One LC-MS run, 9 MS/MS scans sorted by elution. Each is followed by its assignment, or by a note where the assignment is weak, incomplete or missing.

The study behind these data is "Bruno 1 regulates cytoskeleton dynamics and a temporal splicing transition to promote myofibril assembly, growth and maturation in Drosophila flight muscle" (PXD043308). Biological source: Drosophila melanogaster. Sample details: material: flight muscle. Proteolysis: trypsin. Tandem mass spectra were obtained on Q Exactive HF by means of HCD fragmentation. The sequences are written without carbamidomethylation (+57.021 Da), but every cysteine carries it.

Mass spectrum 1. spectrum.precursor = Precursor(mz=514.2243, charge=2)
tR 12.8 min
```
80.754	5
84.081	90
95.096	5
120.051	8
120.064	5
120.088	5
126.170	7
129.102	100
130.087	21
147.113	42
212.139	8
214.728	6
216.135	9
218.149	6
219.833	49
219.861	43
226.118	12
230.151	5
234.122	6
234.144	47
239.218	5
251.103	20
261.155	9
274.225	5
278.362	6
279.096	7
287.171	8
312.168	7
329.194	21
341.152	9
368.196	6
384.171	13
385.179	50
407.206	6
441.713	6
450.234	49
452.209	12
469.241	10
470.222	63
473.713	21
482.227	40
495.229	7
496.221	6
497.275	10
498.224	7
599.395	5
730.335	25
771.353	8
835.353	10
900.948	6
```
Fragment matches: 84.081 is Imm-K-NH3; 129.102 is y(1)-H2O; 130.087 is y(1)-NH3; 147.113 is y(1); 212.139 is b(2)-CH4SO; 218.149 is y(2); 470.222 is b(4)-CH4SO; 482.227 is p-CH4SO²⁺; 835.353 is y(7)-CH4SO
Proposed peptides:
#1 KM(ox)EEEM(ox)AK, probability 0.90
Calculated mass: 1026.4362 Da; Mass error: -2.1 ppm; Residues whose order the peaks leave open: K1-M6

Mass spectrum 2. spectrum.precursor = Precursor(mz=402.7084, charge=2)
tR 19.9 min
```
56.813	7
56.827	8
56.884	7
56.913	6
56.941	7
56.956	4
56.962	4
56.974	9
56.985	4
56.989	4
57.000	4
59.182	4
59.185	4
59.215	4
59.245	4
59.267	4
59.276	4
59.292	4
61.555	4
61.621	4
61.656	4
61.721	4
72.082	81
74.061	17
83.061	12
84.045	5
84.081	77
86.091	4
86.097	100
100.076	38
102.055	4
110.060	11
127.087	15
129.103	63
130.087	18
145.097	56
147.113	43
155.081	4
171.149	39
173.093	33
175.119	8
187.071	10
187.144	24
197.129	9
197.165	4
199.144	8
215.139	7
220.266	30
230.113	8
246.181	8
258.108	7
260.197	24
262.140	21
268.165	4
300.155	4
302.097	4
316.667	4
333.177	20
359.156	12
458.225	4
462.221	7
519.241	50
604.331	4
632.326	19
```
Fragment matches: 74.061 is Imm-T; 84.045 is Imm-E-H2O; 84.081 is Imm-K-NH3; 86.097 is Imm-L/I; 102.055 is Imm-E; 129.103 is y(1)-H2O; 130.087 is y(1)-NH3; 145.097 is a(2); 147.113 is y(1); 155.081 is b(2)-H2O; 173.093 is b(2); 258.108 is int(GEA); 262.140 is y(2); 268.165 is b(3)-H2O; 300.155 is int(LGE); 316.667 is y(6)²⁺; 333.177 is y(3); 462.221 is y(4); 519.241 is y(5); 632.326 is y(6)
Proposed peptides:
#1 ATLGEADK, probability 0.99
Calculated mass: 803.4025 Da; Mass error: -0.3 ppm; Residues whose order the peaks leave open: A1-T2

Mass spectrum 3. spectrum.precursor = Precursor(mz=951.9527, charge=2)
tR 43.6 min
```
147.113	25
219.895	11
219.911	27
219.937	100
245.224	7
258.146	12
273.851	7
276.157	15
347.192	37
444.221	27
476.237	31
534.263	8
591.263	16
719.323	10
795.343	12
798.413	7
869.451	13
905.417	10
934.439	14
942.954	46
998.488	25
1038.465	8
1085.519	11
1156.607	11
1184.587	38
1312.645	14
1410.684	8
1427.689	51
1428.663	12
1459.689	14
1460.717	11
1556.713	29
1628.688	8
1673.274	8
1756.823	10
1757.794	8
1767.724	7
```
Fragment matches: 147.113 is y(1); 258.146 is y(2)-H2O; 276.157 is y(2); 347.192 is y(3); 444.221 is b(4); 476.237 is y(4); 534.263 is b(11)-H2O²⁺; 591.263 is y(5); 719.323 is y(6); 798.413 is b(8); 869.451 is b(9); 905.417 is y(8); 942.954 is p-H2O²⁺; 998.488 is b(10); 1085.519 is b(11); 1184.587 is b(12); 1312.645 is b(13); 1427.689 is b(14); 1459.689 is y(14); 1556.713 is b(15); 1756.823 is b(17)
Proposed peptides:
#1 EASRPASVAESVQDEAEK, probability 0.99
Calculated mass: 1901.8967 Da; Mass error: -3.1 ppm; Residues whose order the peaks leave open: E1-R4, P5-V8

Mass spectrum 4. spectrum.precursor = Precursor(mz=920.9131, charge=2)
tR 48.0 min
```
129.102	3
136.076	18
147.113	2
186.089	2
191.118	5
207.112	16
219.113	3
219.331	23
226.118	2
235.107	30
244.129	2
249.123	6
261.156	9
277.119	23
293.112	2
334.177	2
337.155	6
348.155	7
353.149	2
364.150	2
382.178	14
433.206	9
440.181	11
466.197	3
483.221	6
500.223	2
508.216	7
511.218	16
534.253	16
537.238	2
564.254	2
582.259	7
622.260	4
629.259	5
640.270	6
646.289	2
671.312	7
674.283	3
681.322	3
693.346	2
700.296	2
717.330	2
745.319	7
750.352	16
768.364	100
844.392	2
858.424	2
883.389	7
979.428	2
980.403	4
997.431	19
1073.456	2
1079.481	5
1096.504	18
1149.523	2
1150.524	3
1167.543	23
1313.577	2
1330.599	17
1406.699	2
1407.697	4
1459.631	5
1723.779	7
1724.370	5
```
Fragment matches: 129.102 is y(1)-H2O; 136.076 is Imm-Y; 147.113 is y(1); 191.118 is int(AF-CO); 207.112 is a(2); 219.113 is int(AF); 235.107 is b(2); 244.129 is y(2)-NH3; 249.123 is int(FE-CO); 261.156 is y(2); 277.119 is int(FE); 293.112 is int(EY); 334.177 is int(YAV); 348.155 is int(AFE); 364.150 is int(EYA); 382.178 is b(3); 433.206 is y(4); 440.181 is int(FEY); 483.221 is a(4); 508.216 is int(PHTGD); 511.218 is b(4); 534.253 is y(5); 622.260 is int(PHTGDN); 646.289 is a(5); 671.312 is y(6); 674.283 is b(5); 717.330 is a(6); 745.319 is b(6); 750.352 is y(7)-H2O; 768.364 is y(7); 844.392 is b(7); 883.389 is y(8); 979.428 is y(9)-H2O; 980.403 is y(9)-NH3; 997.431 is y(9); 1073.456 is b(9); 1079.481 is y(10)-NH3; 1096.504 is y(10); 1149.523 is y(11)-H2O; 1150.524 is y(11)-NH3; 1167.543 is y(11); 1313.577 is y(12)-NH3; 1330.599 is y(12); 1459.631 is y(13)
Proposed peptides:
#1 YAFEYAVNDPHTGDNK, probability 0.99
Calculated mass: 1839.8064 Da; Mass error: +2.9 ppm; Residues whose order the peaks leave open: Y1-A2, G13-D14

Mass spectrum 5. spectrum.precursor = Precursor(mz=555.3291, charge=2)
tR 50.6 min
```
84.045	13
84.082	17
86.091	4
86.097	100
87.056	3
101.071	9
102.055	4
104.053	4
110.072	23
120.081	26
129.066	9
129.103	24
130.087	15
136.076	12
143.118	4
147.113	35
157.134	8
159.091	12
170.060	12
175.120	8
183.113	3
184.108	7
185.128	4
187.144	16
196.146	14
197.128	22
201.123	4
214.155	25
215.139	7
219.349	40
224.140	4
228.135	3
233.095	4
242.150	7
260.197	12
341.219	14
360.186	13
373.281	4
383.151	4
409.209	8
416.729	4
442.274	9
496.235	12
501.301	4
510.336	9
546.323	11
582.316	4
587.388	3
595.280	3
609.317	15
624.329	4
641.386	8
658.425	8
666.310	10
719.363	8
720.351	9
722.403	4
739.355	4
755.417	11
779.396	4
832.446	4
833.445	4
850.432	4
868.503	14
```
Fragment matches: 84.045 is Imm-Q-NH3; 84.082 is Imm-K-NH3; 86.097 is Imm-L/I; 87.056 is Imm-N; 101.071 is a(1); 104.053 is Imm-M; 110.072 is Imm-H; 129.103 is y(1)-H2O; 130.087 is y(1)-NH3; 147.113 is y(1); 214.155 is a(2); 224.140 is b(2)-H2O; 228.135 is int(LN); 242.150 is b(2); 260.197 is y(2); 341.219 is int(ILN); 360.186 is b(6)-H2O²⁺; 373.281 is y(3); 383.151 is int(NMH); 416.729 is b(7)-H2O²⁺; 496.235 is int(LNMH); 510.336 is y(4); 546.323 is p-H2O²⁺; 582.316 is b(5)-H2O; 641.386 is y(5); 719.363 is b(6)-H2O; 720.351 is b(6)-NH3; 755.417 is y(6); 832.446 is b(7)-H2O; 833.445 is b(7)-NH3; 868.503 is y(7)
Proposed peptides:
#1 QILNMHIIK, probability 0.99
Calculated mass: 1108.6427 Da; Mass error: +0.9 ppm; Residues whose order the peaks leave open: Q1-I2
Probably co-isolated: QMAIAADFDK/2 at m/z 555.27, with 409.209 is y(3); 666.310 is y(6); 779.396 is y(7); 850.432 is y(8)

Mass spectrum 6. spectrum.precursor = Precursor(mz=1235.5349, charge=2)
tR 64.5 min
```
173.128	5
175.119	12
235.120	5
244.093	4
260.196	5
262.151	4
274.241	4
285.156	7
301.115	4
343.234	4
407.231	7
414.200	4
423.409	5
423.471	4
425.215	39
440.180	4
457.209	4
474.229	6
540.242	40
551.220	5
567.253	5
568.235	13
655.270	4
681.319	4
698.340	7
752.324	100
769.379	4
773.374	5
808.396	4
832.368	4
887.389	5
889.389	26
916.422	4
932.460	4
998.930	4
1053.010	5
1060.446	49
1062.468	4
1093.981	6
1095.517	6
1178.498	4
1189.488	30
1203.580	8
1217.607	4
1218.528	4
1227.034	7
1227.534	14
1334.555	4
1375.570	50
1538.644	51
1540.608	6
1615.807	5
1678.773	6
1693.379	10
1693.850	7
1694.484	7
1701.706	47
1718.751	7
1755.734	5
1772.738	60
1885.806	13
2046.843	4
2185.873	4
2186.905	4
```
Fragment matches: 175.119 is y(1); 235.120 is int(HP); 244.093 is int(DQ); 262.151 is y(2); 285.156 is b(3); 301.115 is int(GDQ); 414.200 is int(LGDQ); 425.215 is y(3); 440.180 is b(5)-NH3; 457.209 is b(5); 540.242 is y(4); 567.253 is b(6)-H2O; 568.235 is b(6)-NH3; 655.270 is y(5); 681.319 is b(7)-NH3; 698.340 is b(7); 752.324 is y(6); 769.379 is b(8); 889.389 is y(7); 932.460 is b(9); 998.930 is y(16)-NH3²⁺; 1060.446 is y(9); 1095.517 is b(10); 1178.498 is y(20)²⁺; 1189.488 is y(10); 1227.034 is p-NH3²⁺; 1227.534 is p-NH3²⁺ M+1; 1375.570 is y(11); 1538.644 is y(12); 1701.706 is y(13); 1718.751 is b(15); 1755.734 is y(14)-NH3; 1772.738 is y(14); 1885.806 is y(15)
Proposed peptides:
#1 NGLGDQIAYYWEGNHPDDYSR, probability 0.99
Calculated mass: 2469.0622 Da; Mass error: -2.8 ppm; Residues whose order the peaks leave open: G2-L3, G4-D5, G13-N14

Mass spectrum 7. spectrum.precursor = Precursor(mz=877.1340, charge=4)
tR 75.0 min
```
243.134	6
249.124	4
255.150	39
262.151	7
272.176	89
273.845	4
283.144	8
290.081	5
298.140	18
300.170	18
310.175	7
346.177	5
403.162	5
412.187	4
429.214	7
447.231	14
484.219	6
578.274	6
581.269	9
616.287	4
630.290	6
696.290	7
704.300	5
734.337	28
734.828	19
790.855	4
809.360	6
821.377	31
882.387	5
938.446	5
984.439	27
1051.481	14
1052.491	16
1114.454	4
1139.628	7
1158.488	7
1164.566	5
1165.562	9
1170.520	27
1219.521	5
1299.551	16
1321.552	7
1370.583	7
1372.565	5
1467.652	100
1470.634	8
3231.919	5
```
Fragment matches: 243.134 is int(IE); 272.176 is a(2); 298.140 is int(PAE); 300.170 is b(2); 310.175 is y(2); 429.214 is b(3); 447.231 is y(3); 484.219 is y(7)-NH3²⁺; 578.274 is y(4); 704.300 is int(PAEWYG); 734.337 is y(11)²⁺; 821.377 is y(6); 984.439 is y(7); 1170.520 is y(8); 1299.551 is y(9); 1370.583 is y(10); 1372.565 is y(22)-H2O²⁺; 1467.652 is y(11)
Proposed peptides:
#1 WIEFAPHVNM(ox)DYDGSM(ox)IPAEWYGWMHYK, probability 0.90
Calculated mass: 3504.5042 Da; Mass error: +0.8 ppm; Residues whose order the peaks leave open: W1-I2, F4-I17, G23-W24, Y27-K28

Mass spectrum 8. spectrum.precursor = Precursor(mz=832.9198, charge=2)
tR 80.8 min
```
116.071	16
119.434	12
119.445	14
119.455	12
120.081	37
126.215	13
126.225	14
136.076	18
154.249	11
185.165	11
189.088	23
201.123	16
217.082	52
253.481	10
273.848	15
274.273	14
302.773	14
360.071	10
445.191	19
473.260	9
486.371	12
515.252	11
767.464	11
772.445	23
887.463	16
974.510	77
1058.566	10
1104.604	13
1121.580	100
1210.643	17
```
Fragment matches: 120.081 is Imm-F; 189.088 is a(2); 217.082 is b(2); 445.191 is b(4); 772.445 is y(6); 887.463 is y(7); 974.510 is y(8); 1121.580 is y(9)
Proposed peptides:
#1 SELDVFSDWLQVAR, probability 0.90
Calculated mass: 1663.8206 Da; Mass error: +2.7 ppm; Residues whose order the peaks leave open: S1-E2, L3-D4, W9-R14

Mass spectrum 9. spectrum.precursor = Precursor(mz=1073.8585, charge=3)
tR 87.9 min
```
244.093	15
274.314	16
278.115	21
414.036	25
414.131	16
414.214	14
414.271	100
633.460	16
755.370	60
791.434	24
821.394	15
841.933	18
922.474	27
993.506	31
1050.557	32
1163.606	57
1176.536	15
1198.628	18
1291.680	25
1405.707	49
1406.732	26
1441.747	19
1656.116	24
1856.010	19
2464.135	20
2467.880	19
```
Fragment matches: 278.115 is b(2); 791.434 is y(7); 922.474 is y(8); 993.506 is y(9); 1163.606 is y(11); 1291.680 is y(13); 1405.707 is y(14)
Proposed peptides:
#1 YNLNYIALDGTIGCM(ox)VNGAGLAMATMDIIK, probability 0.60